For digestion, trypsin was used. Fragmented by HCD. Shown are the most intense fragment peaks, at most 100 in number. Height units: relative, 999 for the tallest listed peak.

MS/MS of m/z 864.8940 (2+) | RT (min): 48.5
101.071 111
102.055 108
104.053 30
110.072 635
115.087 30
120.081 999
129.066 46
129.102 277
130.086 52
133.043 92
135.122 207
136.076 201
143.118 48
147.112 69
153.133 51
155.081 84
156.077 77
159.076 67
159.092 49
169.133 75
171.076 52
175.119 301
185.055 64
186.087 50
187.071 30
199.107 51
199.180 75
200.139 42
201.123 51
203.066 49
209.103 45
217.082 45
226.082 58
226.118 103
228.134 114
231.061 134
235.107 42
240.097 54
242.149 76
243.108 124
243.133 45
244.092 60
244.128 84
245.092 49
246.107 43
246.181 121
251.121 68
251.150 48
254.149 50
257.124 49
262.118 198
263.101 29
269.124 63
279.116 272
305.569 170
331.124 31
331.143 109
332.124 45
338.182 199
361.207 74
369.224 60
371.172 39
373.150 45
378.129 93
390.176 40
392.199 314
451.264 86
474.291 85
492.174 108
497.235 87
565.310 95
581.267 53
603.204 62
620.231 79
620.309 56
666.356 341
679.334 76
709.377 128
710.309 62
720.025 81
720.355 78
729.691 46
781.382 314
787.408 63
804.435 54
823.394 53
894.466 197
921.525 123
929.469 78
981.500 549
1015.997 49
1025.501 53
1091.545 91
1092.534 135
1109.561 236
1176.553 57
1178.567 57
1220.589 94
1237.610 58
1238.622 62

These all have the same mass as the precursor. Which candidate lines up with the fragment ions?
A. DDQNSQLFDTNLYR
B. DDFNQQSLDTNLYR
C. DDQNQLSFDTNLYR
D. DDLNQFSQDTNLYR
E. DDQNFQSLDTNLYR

DDFNQQSLDTNLYR, listed as B. Matching b and y ions: 7 for A, 14 for B, 7 for C, 7 for D and 11 for E.

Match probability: 99%
Assigned peaks:
* 101.071 = Imm-Q
* 120.081 = Imm-F
* 136.076 = Imm-Y
* 175.119 = y1
* 203.066 = a2
* 231.061 = b2
* 331.124 = internal DTN
* 338.182 = y2
* 378.129 = b3
* 390.176 = internal FNQ
* 451.264 = y3
* 492.174 = b4
* 565.310 = y4
* 603.204 = b5-NH3
* 620.231 = b5
* 666.356 = y5
* 781.382 = y6
* 894.466 = y7
* 981.500 = y8
* 1091.545 = y9-H2O
* 1092.534 = y9-NH3
* 1109.561 = y9
* 1220.589 = y10-NH3
* 1237.610 = y10
* 1238.622 = y10 13C